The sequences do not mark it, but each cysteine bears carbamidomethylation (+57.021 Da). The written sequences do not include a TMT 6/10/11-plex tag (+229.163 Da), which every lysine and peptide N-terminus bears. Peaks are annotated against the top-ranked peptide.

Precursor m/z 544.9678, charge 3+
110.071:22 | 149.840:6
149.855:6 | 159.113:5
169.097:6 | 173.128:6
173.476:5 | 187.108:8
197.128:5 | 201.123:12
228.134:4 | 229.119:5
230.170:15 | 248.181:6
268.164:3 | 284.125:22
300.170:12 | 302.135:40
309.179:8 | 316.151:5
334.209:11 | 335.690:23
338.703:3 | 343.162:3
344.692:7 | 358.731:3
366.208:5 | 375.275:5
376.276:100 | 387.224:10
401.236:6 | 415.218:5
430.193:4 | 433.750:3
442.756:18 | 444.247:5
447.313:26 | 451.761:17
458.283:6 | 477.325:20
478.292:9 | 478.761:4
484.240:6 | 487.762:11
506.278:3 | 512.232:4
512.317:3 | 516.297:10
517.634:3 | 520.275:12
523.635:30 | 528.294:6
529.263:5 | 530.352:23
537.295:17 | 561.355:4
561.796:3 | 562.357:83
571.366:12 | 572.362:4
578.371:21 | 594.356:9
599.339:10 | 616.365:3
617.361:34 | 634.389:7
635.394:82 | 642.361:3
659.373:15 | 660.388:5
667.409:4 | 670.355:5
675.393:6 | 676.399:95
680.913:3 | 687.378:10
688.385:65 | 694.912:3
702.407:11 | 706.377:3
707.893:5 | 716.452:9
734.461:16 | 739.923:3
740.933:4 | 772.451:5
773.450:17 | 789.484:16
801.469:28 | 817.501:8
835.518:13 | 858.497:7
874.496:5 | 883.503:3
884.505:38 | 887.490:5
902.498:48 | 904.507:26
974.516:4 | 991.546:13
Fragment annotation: imm H = 110.071, whole tag = 230.170, y4-CH4SO++ = 334.209, y4++ = 366.208, y1 = 376.276, y2 = 447.313, b2 = 458.283, b7++ = 520.275, parent-CH4SO+++ = 523.635, y3-CH4SO = 530.352, b3 = 571.366, y4-CH4SO = 667.409, b4 = 702.407, b5 = 773.450
Top hit: DIIMAEHM[+15.9949]AK (99%)
PTMs: oxidation on M8; Molecular formula: C65[13C]8H123N15[15N]2O20S2; Calculated mass: 1631.8781 Da; Precursor mass error: +2.1 ppm; Share of listed intensity explained: 21%; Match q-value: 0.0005; Protein: Adenosylhomocysteinase (CHLRE_03g204250v5, A8IXE0); Location: 328-337; Protein's organism: Chlamydomonas reinhardtii

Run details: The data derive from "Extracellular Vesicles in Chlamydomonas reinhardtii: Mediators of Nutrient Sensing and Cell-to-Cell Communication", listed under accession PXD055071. Sampled organism(s): Chlamydomonas reinhardtii. The sample: material: extracellular vesicles from culture medium. Proteins were digested with trypsin. Instrument: Orbitrap Fusion, HCD.